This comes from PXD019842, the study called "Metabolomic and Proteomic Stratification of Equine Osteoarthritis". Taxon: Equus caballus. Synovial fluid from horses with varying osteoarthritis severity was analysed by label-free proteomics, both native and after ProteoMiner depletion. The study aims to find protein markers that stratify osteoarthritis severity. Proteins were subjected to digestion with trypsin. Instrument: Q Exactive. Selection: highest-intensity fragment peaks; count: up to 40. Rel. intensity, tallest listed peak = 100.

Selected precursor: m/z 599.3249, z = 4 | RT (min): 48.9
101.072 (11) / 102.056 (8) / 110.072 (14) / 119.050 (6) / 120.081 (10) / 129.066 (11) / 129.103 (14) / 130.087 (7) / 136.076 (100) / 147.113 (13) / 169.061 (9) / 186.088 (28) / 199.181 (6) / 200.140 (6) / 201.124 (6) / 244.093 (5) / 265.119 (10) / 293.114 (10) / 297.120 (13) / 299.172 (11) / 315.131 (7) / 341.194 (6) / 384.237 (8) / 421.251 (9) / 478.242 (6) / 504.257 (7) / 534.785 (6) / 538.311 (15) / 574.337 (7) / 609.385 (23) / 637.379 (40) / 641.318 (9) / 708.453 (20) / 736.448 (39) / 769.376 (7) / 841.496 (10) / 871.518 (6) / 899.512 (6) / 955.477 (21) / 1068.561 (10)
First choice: [Carbamidomethyl]-GLRPGVVYEGQLISVQHYGHK (prob. 70%)
Precursor neutral mass: 2393.270 Da
Peak labels: 136.076 immonium Y | 637.379 b6 | 736.448 b7 | 186.088 internal-GQ | 609.385 a6 | 955.477 y8 | 708.453 a7 | 538.311 b5 | 129.103 y1-H2O | 110.072 immonium H | 297.120 internal-EGQ-H2O | 147.113 y1 | 101.072 immonium Q | 299.172 internal-GQL | 1068.561 y9 | 293.114 internal-YE | 265.119 internal-YE-CO | 641.318 y5 | 102.056 immonium E | 384.237 b3 | 130.087 y1-NH3 | 504.257 y4 | 315.131 internal-EGQ | 769.376 y6 | 534.785 y9^2 | 899.512 b8 | 200.140 a2 | 341.194 y3 | 201.124 internal-IS | 478.242 y8^2 | 871.518 a8